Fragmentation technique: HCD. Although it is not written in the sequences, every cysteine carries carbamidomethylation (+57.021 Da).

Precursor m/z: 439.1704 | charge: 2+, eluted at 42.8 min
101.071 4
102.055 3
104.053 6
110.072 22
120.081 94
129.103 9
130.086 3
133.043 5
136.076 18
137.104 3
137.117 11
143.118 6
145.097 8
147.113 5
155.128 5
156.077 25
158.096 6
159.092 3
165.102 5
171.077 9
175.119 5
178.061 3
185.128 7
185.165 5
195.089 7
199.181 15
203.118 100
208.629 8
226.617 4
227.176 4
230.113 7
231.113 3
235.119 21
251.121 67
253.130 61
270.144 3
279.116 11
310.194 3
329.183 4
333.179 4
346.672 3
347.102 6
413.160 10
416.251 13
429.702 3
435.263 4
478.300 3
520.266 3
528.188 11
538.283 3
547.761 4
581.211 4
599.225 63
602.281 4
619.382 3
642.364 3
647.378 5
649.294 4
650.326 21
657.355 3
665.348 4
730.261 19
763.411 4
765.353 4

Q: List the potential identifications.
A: FMADCPH, 0.99

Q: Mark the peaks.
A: 156.08 -> y1 | 253.13 -> y2 | 413.16 -> y3 | 528.19 -> y4 | 599.23 -> y5 | 730.26 -> y6 | 279.12 -> b2 | 235.12 -> y2-H2O | 581.21 -> y5-H2O | 251.12 -> a2 | 347.10 -> int. ADC | 104.05 -> M immonium | 110.07 -> H immonium | 120.08 -> F immonium | 133.04 -> C(cam) immonium